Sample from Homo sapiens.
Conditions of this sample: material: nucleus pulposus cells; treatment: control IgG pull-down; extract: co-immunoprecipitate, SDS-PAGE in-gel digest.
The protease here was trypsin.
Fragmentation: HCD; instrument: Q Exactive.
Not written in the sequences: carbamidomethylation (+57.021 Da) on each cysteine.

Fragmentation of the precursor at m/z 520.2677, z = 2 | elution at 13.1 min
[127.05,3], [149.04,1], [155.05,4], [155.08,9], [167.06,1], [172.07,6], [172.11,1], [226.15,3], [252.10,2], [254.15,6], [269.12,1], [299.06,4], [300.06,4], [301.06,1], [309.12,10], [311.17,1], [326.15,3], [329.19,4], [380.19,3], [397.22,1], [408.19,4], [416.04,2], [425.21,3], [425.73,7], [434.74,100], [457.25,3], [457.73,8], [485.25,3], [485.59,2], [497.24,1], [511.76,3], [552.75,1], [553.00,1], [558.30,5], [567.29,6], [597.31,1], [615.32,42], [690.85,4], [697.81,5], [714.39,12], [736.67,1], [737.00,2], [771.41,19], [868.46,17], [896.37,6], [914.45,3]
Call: GNPGVGTQGPR (99%)
Modified residues: none | Elemental formula: C42H70N16O15 | Backbone bonds with an ion: 7 of 10 | From protein: Collagen alpha-1(XIV) chain (COL14A1, Q05707) | Location: 1702-1712 | Neutral mass: 1038.521 Da
What each peak is:
[127.05,3] <?>, [149.04,1] <?>, [155.05,4] <b2-NH3>, [155.08,9] <internal PG>, [167.06,1] <?>, [172.07,6] <b2>, [172.11,1] <?>, [226.15,3] <?>, [252.10,2] <b3-NH3>, [254.15,6] <internal PGV>, [269.12,1] <b3>, [299.06,4] <?>, [300.06,4] <?>, [301.06,1] <?>, [309.12,10] <b4-NH3>, [311.17,1] <internal PGVG>, [326.15,3] <b4>, [329.19,4] <y3>, [380.19,3] <?>, [397.22,1] <a5>, [408.19,4] <b5-NH3>, [416.04,2] <?>, [425.21,3] <b5>, [425.73,7] <y9-H2O(2+)>, [434.74,100] <y9(2+)>, [457.25,3] <y4>, [457.73,8] <?>, [485.25,3] <?>, [485.59,2] <?>, [497.24,1] <?>, [511.76,3] <p-NH3(2+)>, [552.75,1] <?>, [553.00,1] <?>, [558.30,5] <y5>, [567.29,6] <?>, [597.31,1] <y6-H2O>, [615.32,42] <y6>, [690.85,4] <?>, [697.81,5] <?>, [714.39,12] <y7>, [736.67,1] <?>, [737.00,2] <?>, [771.41,19] <y8>, [868.46,17] <y9>, [896.37,6] <?>, [914.45,3] <?>